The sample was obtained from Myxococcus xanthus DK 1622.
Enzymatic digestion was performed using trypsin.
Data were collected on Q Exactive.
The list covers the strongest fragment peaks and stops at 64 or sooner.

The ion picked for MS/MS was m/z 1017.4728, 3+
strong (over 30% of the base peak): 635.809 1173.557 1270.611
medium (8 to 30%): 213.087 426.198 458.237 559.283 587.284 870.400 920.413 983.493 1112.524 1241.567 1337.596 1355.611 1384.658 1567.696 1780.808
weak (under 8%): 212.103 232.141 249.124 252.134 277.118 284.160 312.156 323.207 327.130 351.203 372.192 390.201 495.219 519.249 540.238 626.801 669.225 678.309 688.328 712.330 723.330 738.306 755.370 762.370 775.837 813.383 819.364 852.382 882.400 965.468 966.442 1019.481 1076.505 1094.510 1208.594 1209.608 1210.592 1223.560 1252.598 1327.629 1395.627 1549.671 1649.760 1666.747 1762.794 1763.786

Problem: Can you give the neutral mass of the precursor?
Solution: The neutral mass is 3049.397 Da, from (m/z − 1.00728) × 3.

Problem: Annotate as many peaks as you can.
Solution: 212.103 -> internal NP; 213.087 -> internal PD; 232.141 -> y2; 249.124 -> a2; 252.134 -> internal PPG; 277.118 -> b2; 312.156 -> internal PDV; 327.130 -> internal NPD; 351.203 -> internal PPGV; 372.192 -> b3-H2O; 390.201 -> b3; 426.198 -> internal NPDV; 458.237 -> y4; 495.219 -> internal HDLE; 519.249 -> b4; 559.283 -> y5; 587.284 -> y11(2+); 626.801 -> y12-H2O(2+); 635.809 -> y12(2+); 678.309 -> b11(2+); 688.328 -> y6; 755.370 -> b6; 775.837 -> b13-NH3(2+); 819.364 -> y7; 852.382 -> b7-H2O; 870.400 -> b7; 882.400 -> b15-NH3(2+); 920.413 -> y8; 965.468 -> b8-H2O; 983.493 -> b8; 1019.481 -> y9; 1076.505 -> y10; 1094.510 -> b9-H2O; 1112.524 -> b9; 1173.557 -> y11; 1223.560 -> b10-H2O; 1241.567 -> b10; 1252.598 -> y12-H2O; 1270.611 -> y12; 1337.596 -> b11-H2O; 1355.611 -> b11; 1384.658 -> y13; 1549.671 -> b13-H2O; 1567.696 -> b13; 1666.747 -> b14; 1762.794 -> b15-H2O; 1763.786 -> b15-NH3; 1780.808 -> b15

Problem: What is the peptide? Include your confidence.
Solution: EFIEVHDLEENPDVNPPGVTMETPEGR - 99%

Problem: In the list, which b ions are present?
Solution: b2, b3, b4, b6, b7, b8, b9, b10, b11, b13, b14 and b15.

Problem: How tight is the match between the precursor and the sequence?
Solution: The calculated m/z equals 1017.4731; accordingly, the error equals -0.3 ppm.

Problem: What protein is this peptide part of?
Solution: Uncharacterized protein (MXAN_3025, Q1D7Y9), residues 147 to 173.